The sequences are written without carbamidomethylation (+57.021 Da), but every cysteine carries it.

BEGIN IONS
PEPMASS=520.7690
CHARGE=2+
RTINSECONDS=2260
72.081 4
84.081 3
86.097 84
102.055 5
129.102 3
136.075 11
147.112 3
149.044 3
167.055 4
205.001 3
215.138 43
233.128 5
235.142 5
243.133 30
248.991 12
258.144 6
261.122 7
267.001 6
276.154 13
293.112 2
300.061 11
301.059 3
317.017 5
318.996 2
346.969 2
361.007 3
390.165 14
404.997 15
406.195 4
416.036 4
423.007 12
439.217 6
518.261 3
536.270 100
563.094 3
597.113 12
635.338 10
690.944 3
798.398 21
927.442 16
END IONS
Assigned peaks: 147.112 is y(1) +K; 276.154 is y(2) +E; 439.217 is y(3) +Y; 536.270 is y(4) +P; 635.338 is y(5) +V; 798.398 is y(6) +Y; 927.442 is y(7) +E; 243.133 is b(2) +IE; 406.195 is b(3) +Y; 129.102 is y(1)-H2O; 258.144 is y(2)-H2O; 518.261 is y(4)-H2O; 215.138 is a(2); 233.128 is internal-PY-CO; 261.122 is internal-PY; 293.112 is internal-EY; 390.165 is internal-PYE; 72.081 is imm(V); 84.081 is imm(K-NH3); 86.097 is imm(L/I); 102.055 is imm(E); 136.075 is imm(Y)
Candidate peptides:
1. IEYVPYEK: very strong
Mass error: +0.8 ppm | Intensity explained: 78% | Bonds covered: 7 of 7 | Neutral mass: 1039.523 Da | Order not fixed by the main ion series: none

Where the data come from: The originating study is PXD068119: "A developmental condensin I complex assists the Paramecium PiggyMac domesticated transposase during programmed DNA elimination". organism=Paramecium tetraurelia. The study asks how the Paramecium PiggyMac (Pgm) domesticated transposase and its PgmL partners are targeted during programmed DNA elimination. Proximity labelling proteomes of Pgm and PgmL4a revealed condensin I subunits, and immunoprecipitations of a developmental condensin tested its physical links to the cleavage machinery. Protease: trypsin. The data come from timsTOF Pro 2.